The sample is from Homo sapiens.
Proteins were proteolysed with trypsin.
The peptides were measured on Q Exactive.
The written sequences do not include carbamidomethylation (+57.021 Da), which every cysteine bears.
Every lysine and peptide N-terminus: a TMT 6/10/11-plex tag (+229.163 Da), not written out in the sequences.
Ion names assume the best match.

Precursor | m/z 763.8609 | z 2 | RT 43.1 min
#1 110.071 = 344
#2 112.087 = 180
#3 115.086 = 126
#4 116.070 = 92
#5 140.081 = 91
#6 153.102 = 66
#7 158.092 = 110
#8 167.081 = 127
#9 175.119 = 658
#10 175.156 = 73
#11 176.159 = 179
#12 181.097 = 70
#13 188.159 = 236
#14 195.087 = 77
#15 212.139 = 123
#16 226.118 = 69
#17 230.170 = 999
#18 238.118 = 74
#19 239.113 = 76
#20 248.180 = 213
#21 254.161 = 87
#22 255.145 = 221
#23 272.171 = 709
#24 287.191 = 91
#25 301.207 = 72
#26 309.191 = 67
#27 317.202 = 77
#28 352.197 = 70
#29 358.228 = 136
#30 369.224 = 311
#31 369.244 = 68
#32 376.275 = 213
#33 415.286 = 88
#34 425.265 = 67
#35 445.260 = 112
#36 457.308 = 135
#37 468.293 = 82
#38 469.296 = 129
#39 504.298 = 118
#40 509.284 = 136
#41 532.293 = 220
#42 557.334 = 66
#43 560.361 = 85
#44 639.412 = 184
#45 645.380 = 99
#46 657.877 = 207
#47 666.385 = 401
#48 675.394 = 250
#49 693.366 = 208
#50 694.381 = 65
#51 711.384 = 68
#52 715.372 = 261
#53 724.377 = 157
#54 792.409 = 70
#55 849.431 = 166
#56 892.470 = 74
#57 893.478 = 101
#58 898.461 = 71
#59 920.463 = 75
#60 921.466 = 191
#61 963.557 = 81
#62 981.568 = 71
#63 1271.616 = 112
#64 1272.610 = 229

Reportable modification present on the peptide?
Yes. Modification list: phosphorylation on T11.

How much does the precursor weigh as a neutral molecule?
1525.707 Da, the result of (m/z minus 1.00728) times 2.

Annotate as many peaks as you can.
R-NH3 immonium (112.087); y1-NH3 (158.092); y1 (175.119); int GAP (226.118); whole tag (230.170); y2-H2O (254.161); y2-NH3 (255.145); y2 (272.171); b1 (287.191); b2 (358.228); b3 (445.260); a4 (504.298); y5-H3PO4 (509.284); b4 (532.293); b6 (792.409); b7 (849.431); a8 (892.470); b8 (920.463)

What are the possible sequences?
GASSPYGAPGT(ph)PR
Estimated probability: 0.99